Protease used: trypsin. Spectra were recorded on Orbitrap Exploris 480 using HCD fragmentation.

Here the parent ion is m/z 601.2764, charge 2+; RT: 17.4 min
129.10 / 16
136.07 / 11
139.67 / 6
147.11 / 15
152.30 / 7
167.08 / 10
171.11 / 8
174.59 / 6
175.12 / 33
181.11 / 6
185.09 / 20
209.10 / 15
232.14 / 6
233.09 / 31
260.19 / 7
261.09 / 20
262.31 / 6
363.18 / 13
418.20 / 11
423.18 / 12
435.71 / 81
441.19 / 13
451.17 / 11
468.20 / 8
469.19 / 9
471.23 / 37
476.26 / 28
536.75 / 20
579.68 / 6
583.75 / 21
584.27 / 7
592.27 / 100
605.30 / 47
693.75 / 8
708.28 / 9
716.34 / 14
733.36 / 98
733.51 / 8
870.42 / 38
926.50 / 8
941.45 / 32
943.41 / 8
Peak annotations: y1 +R (175.12) | y3 +GM (363.18) | y4 +L (476.26) | y5 +E (605.30) | y6 +Q (733.36) | y7 +H (870.42) | y7²⁺ (435.71) | y8 +A (941.45) | y8²⁺ (471.23) | y9²⁺ +M (536.75) | b2 +EM (261.09) | b4 +AH (469.19) | y6-NH3 (716.34) | b4-H2O (451.17) | b6-H2O (708.28) | a2 (233.09) | a4 (441.19) | precursor-H2O²⁺ (592.27) | internal-LG (171.11) | internal-AH-CO (181.11) | internal-AH (209.10) | internal-MAHQ (468.20)
Match: EMAHQELGMR (0.99)
Molecular formula: C48H80N16O16S2 | Calculated mass: 1200.5380 Da | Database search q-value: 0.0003 | Neutral mass: 1200.538 Da